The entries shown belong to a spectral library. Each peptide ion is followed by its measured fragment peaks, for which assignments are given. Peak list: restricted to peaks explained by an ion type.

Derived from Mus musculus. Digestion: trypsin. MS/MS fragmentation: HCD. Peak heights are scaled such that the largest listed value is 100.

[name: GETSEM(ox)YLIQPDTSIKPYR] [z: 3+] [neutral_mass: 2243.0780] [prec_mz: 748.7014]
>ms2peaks
(101.071, 19.2%) [Q immonium] / (102.055, 6.4%) [E immonium] / (136.076, 8.8%) [Y immonium] / (159.076, 17.1%) [a2] / (171.076, 8.8%) [int TS-H2O] /
(175.119, 8.0%) [y1] / (185.092, 6.3%) [int PD-CO] / (187.071, 28.2%) [b2] / (189.087, 6.7%) [int TS] / (199.180, 5.7%) [int LI-CO] /
(213.087, 10.7%) [int PD] / (217.082, 4.2%) [int SE] / (227.175, 3.5%) [int LI] / (242.150, 11.1%) [int IQ] / (249.160, 5.4%) [int YL-CO] /
(259.075, 3.5%) [int EM(ox)-H2O] / (270.108, 15.1%) [b3-H2O] / (277.085, 4.7%) [int EM(ox)] / (277.155, 10.5%) [int YL] / (283.111, 5.1%) [int M(ox)Y-CO] /
(288.119, 8.4%) [b3] / (311.106, 8.1%) [int M(ox)Y] / (357.141, 6.2%) [b4-H2O] / (364.117, 6.3%) [int SEM(ox)] / (422.138, 6.2%) [int EM(ox)Y-H2O] /
(424.190, 15.4%) [int M(ox)YL] / (432.751, 10.1%) [y7(2+)] / (435.235, 25.5%) [y3] / (440.149, 3.7%) [int EM(ox)Y] / (527.181, 4.3%) [int SEM(ox)Y] /
(529.786, 3.9%) [y9-H2O(2+)] / (538.790, 40.3%) [y9(2+)] / (563.330, 14.6%) [y4] / (593.814, 24.8%) [y10-H2O(2+)] / (594.309, 33.7%) [y10-NH3(2+)] /
(602.820, 6.1%) [y10(2+)] / (642.347, 3.8%) [int PDTSIK] / (659.362, 8.7%) [y11(2+)] / (676.413, 6.3%) [y5] / (715.904, 7.7%) [y12(2+)] /
(763.446, 9.6%) [y6] / (797.436, 7.8%) [y13(2+)] / (864.494, 17.8%) [y7] / (909.367, 4.0%) [b8-H2O] / (979.522, 8.9%) [y8] /
(1076.573, 100.0%) [y9] / (1187.608, 6.8%) [y10-NH3] / (1204.632, 24.5%) [y10] / (1317.717, 14.2%) [y11] / (1430.798, 3.9%) [y12]
$$$$
Estimated confidence: very strong

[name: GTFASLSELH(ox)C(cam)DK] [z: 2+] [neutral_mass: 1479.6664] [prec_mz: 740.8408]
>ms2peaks
(110.071, 16.0%) [H immonium] / (120.080, 100.0%) [F immonium] / (129.102, 16.5%) [y1-H2O] / (130.086, 5.2%) [y1-NH3] / (131.081, 10.0%) [a2] /
(141.065, 3.4%) [b2-H2O] / (147.112, 10.1%) [y1] / (159.076, 12.1%) [b2] / (191.117, 8.1%) [int FA-CO] / (219.112, 9.6%) [int FA] /
(262.139, 5.9%) [y2] / (288.134, 58.5%) [b3-H2O] / (306.144, 20.0%) [b3] / (349.186, 4.4%) [a4] / (377.181, 7.7%) [b4] /
(422.169, 10.2%) [y3] / (446.203, 6.5%) [b5-H2O] / (464.213, 4.0%) [b5] / (559.286, 4.3%) [b6-H2O] / (575.221, 3.3%) [y4] /
(886.371, 7.2%) [y7-H2O] / (904.380, 5.1%) [y7] / (999.451, 3.4%) [y8-H2O] / (1086.485, 7.1%) [y9-H2O] / (1104.496, 4.4%) [y9] /
(1157.522, 4.4%) [y10-H2O]
$$$$
Estimated confidence: strong

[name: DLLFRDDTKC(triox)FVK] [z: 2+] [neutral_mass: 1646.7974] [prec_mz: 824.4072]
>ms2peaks
(120.081, 20.3%) [F immonium] / (129.102, 43.7%) [y1-H2O] / (130.086, 43.0%) [y1-NH3] / (147.113, 100.0%) [y1] / (201.123, 31.1%) [a2] /
(219.149, 7.0%) [int FV-CO] / (228.171, 8.3%) [y2-H2O] / (229.118, 35.8%) [b2] / (246.181, 90.7%) [y2] / (247.144, 4.1%) [int FV] /
(342.202, 15.9%) [b3] / (393.250, 54.0%) [y3] / (544.244, 39.6%) [y4] / (552.788, 7.0%) [b9(2+)] / (628.286, 11.6%) [b10(2+)] /
(645.372, 19.6%) [b5] / (653.808, 9.1%) [y10(2+)] / (672.339, 10.5%) [y5] / (710.352, 12.5%) [y11(2+)] / (760.399, 22.1%) [b6] /
(766.892, 11.0%) [y12(2+)] / (773.387, 10.3%) [y6] / (815.403, 5.1%) [precursor-H2O(2+)] / (875.426, 44.7%) [b7] / (888.412, 5.3%) [y7] /
(958.465, 4.0%) [b8-H2O] / (976.474, 21.7%) [b8] / (1003.438, 5.8%) [y8] / (1086.560, 5.8%) [b9-H2O] / (1087.547, 3.8%) [b9-NH3] /
(1104.568, 79.3%) [b9] / (1159.541, 7.2%) [y9] / (1255.563, 8.1%) [b10] / (1306.612, 10.2%) [y10] / (1402.626, 9.7%) [b11] /
(1501.699, 6.0%) [b12]
$$$$
Estimated confidence: strong

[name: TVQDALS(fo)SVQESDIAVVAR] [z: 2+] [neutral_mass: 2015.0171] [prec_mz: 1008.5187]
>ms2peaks
(101.071, 32.3%) [Q immonium] / (173.128, 47.5%) [a2] / (175.119, 21.3%) [y1] / (183.113, 4.0%) [b2-H2O] / (201.123, 24.8%) [b2] /
(228.134, 7.8%) [int VQ] / (244.093, 42.5%) [int QD] / (246.156, 25.7%) [y2] / (300.155, 5.2%) [int DAL] / (315.130, 34.2%) [int QDA] /
(329.181, 10.9%) [b3] / (343.161, 7.4%) [int VQD] / (345.224, 33.4%) [y3] / (387.188, 7.8%) [int ALS(fo)S] / (426.198, 8.1%) [b4-H2O] /
(428.214, 9.2%) [int QDAL] / (444.209, 20.1%) [b4] / (444.293, 17.3%) [y4] / (487.251, 6.2%) [a5] / (497.235, 25.7%) [b5-H2O] /
(515.246, 18.4%) [b5] / (515.330, 26.2%) [y5] / (610.319, 12.2%) [b6-H2O] / (628.331, 8.4%) [b6] / (628.414, 29.5%) [y6] /
(743.441, 10.5%) [y7] / (830.473, 37.1%) [y8] / (899.453, 7.5%) [y17-H2O(2+)] / (899.954, 9.4%) [y17-H2O(2+)+i] / (959.515, 40.6%) [y9] /
(1069.562, 10.1%) [y10-H2O] / (1070.552, 18.5%) [y10-NH3] / (1087.574, 97.2%) [y10] / (1186.643, 30.8%) [y11] / (1273.675, 43.2%) [y12] /
(1370.690, 12.0%) [y13-H2O] / (1371.691, 13.7%) [y13-H2O+i] / (1388.701, 100.0%) [y13] / (1501.786, 48.5%) [y14] / (1572.824, 21.1%) [y15] /
(1687.851, 24.0%) [y16]
$$$$
Estimated confidence: strong